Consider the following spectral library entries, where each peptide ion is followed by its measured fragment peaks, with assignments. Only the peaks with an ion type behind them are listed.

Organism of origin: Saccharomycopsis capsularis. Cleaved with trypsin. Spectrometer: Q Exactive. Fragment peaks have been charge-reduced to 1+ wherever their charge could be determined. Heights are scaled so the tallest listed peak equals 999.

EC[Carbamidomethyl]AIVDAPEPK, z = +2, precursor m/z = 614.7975
102.055 119 a1
129.102 422 y1-18
130.086 137 y1-17
147.113 176 y1
157.133 182 int. AI-28
185.128 127 int. AI
199.108 113 int. PE-28
226.154 188 y2-18
227.102 265 int. PE
232.075 50 int. C[Carbamidomethyl]A
244.165 999 y2
272.069 483 b2-18
286.138 44 int. VDA
290.081 267 b2
343.106 857 b3-18
355.198 57 y3-18
361.117 233 b3
470.261 325 y4
474.200 68 b4
541.297 518 y5
656.322 341 y6
755.389 650 y7
868.473 83 y8
939.505 222 y9
Estimated probability: 0.99

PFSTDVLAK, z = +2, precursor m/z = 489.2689
120.081 409 immonium F
129.102 371 y1-18
130.086 426 y1-17
147.112 368 y1
185.165 78 int. VL-28
200.138 57 y2-18
201.123 72 y2-17
213.159 56 int. VL
217.082 29 int. TD
217.133 999 a2
218.151 249 y2
245.127 227 b2
286.100 49 int. STD-18
304.112 134 int. STD
331.233 142 y3
403.178 142 int. STDV
430.299 120 y4
480.255 66 precursor-18^2+
530.219 34 b5-18
548.233 97 b5
646.377 117 y6
733.401 432 y7
880.460 181 y8
Estimated probability: 0.99